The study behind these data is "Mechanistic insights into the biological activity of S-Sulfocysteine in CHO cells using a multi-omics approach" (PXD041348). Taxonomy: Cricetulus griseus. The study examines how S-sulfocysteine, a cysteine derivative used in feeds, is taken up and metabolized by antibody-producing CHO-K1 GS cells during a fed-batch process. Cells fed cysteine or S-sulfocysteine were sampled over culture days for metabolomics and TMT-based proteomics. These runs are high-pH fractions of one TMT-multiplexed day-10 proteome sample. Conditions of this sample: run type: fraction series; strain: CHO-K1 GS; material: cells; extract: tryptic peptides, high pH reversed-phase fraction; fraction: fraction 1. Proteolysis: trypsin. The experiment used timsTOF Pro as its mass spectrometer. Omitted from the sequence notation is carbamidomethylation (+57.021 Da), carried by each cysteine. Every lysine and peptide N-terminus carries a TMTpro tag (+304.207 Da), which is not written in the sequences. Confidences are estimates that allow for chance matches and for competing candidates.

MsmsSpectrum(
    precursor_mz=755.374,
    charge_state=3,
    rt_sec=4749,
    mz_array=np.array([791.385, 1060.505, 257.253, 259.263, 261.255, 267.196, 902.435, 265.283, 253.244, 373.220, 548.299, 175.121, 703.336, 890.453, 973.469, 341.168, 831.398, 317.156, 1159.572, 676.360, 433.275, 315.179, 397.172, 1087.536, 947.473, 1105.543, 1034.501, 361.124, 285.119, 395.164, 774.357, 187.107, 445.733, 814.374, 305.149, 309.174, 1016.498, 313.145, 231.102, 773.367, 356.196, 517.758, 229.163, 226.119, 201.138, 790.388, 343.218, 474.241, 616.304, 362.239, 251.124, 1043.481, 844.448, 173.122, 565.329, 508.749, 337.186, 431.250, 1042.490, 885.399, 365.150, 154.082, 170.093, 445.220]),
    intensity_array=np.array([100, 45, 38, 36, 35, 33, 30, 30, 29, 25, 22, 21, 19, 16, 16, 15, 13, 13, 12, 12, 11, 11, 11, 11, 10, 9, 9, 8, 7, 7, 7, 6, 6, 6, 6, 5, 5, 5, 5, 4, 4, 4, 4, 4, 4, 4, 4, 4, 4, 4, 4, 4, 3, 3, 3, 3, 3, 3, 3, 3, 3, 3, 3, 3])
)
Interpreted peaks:
mz,ion
791.385,b5
1060.505,y10
902.435,y8
373.220,y3
548.299,b3
175.121,y1
703.336,y6
890.453,b6
973.469,y9
831.398,y7
1159.572,y11
676.360,b4
433.275,b2
1087.536,b9-H2O
947.473,b7
1105.543,b9
1034.501,b8
774.357,b5-NH3
187.107,internal-VS
814.374,y7-NH3
1016.498,b8-H2O
773.367,b5-H2O
356.196,y3-NH3
616.304,y5
362.239,b1
1043.481,y10-NH3
1042.490,y10-H2O
885.399,y8-NH3
Proposed peptides:
1. GADQDVGSAVSAAQSQDPTR (prob. 99%)
Modifications: only the fixed ones | Chemical formula: C85[13C]7H151N27[15N]2O37 | Calculated mass: 2263.1001 Da | Matched intensity: 54% | Bond coverage: 17 of 19 | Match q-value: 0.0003 | Order not fixed by the main ion series: Q16-D17, P18-T19